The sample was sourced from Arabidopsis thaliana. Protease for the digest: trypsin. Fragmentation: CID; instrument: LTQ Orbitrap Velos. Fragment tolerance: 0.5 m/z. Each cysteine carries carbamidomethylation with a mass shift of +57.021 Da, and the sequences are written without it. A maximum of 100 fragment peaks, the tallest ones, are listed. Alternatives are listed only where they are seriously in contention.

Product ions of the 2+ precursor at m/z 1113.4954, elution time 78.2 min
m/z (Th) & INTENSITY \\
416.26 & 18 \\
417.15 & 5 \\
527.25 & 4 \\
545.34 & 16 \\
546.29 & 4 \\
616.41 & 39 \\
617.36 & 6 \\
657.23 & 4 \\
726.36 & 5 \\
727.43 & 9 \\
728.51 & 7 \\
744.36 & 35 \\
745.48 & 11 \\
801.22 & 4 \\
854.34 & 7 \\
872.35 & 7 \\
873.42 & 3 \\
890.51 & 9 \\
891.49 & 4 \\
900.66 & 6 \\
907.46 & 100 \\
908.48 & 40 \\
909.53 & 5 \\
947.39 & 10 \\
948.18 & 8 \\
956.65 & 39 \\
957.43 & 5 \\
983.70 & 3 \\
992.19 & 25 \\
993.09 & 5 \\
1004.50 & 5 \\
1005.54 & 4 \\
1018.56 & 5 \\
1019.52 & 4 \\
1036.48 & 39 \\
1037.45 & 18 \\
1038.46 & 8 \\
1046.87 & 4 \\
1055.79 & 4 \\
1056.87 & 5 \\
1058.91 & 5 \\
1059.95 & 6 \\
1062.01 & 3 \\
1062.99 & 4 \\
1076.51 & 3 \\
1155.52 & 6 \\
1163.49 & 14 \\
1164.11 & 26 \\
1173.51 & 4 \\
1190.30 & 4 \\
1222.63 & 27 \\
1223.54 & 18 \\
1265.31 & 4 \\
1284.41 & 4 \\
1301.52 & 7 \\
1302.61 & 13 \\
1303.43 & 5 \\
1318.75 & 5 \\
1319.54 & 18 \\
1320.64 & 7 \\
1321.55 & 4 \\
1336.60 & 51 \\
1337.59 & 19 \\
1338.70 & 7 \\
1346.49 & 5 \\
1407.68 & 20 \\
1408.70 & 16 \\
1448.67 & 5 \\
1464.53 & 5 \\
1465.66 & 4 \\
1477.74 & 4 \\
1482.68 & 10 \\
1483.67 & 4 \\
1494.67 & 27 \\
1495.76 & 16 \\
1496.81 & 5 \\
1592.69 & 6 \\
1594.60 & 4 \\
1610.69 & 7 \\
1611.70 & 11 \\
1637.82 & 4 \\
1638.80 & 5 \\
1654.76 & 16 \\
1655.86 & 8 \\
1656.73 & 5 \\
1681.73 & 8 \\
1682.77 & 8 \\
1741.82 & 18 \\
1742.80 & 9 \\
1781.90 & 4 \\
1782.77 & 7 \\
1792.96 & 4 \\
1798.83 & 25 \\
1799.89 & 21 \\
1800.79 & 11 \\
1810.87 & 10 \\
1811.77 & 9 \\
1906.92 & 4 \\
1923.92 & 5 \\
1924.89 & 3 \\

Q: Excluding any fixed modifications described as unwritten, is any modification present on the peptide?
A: No modifications to list.

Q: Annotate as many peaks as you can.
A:
416.26 y3
545.34 y4
616.41 y5
744.36 y6
907.46 y7
1036.48 y8
1222.63 y10
1336.60 y11
1407.68 y12
1494.67 y13
1654.76 y14
1741.82 y15
1798.83 y16
956.65 y17++
992.19 y18++
1004.50 b10
1319.54 b13
1482.68 b14
1610.69 b15
1681.73 b16
1810.87 b17
1923.92 b18
527.25 y4-H2O
726.36 y6-H2O
727.43 y6-NH3
1018.56 y8-H2O
1477.74 y13-NH3
872.35 b9-H2O
1173.51 b12-NH3
1301.52 b13-H2O
1302.61 b13-NH3
1464.53 b14-H2O
1592.69 b15-H2O
1782.77 a17
890.51 b9 or y7-NH3
417.15 y3 13C
546.29 y4 13C
617.36 y5 13C
745.48 y6 13C
908.48 y7 13C
1005.54 b10 13C
1037.45 y8 13C
1223.54 y10 13C
1303.43 b13-NH3 13C
1320.64 b13 13C
1337.59 y11 13C
1408.70 y12 13C
1483.67 b14 13C
1495.76 y13 13C
1655.86 y14 13C
1682.77 b16 13C
1742.80 y15 13C
1799.89 y16 13C
1811.77 b17 13C
1924.89 b18 13C

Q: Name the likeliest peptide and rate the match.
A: DQALGSCSANDAEYQAELQR
Conf.: 0.99